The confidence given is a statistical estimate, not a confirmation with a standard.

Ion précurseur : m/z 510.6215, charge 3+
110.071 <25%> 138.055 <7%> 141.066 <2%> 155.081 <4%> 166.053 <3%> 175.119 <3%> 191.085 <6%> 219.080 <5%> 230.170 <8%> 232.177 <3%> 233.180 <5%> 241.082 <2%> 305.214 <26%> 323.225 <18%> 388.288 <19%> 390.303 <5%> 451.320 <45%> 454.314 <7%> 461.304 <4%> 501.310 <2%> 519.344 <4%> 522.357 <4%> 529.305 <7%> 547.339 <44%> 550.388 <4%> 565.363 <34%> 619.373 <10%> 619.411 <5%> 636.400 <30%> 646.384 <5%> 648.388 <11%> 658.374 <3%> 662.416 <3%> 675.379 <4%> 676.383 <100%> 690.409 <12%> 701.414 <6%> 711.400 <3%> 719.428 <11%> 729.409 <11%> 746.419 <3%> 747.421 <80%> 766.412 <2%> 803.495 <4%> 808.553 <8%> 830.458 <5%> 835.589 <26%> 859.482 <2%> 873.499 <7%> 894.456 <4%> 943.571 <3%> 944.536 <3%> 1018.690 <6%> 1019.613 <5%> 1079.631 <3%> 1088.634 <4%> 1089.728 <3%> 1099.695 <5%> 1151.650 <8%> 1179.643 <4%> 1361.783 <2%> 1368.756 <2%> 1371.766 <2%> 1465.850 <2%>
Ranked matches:
1) (tmtpro)-LEEAM(ox)ANK(tmtpro): very strong, 99%
Mods: a TMTpro tag on the N-terminus, oxidation on M5 and a TMTpro tag on K8
Molecular formula: C53[13C]14H114N12[15N]4O21S
Bonds covered: 6 of 7
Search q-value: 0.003
Taxon: Rattus norvegicus
Measured neutral mass: 1528.843 Da
Order not shown by the fragments: L1-E2
Peaks accounted for:
mz,ion
191.085,internal AM(ox)-CO
219.080,internal AM(ox)
305.214,whole tag
390.303,a1
451.320,y1
519.344,a2
547.339,b2
565.363,y2
619.373,y3-NH3
636.400,y3
648.388,a3
658.374,b3-H2O
676.383,b3
719.428,a4
729.409,b4-H2O
747.421,b4
766.412,y4-NH3
830.458,b5-CH4SO
894.456,b5

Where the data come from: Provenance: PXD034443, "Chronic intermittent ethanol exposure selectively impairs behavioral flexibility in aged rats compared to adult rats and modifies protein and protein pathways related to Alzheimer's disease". Organism: Rattus norvegicus. The sample: material: hippocampus; time: aged (70 weeks old at start); tmt mix: ethanol gavage and water gavage rats; fraction: 22. The peptides come from proteins digested with trypsin. Instrument for these spectra: Q Exactive HF.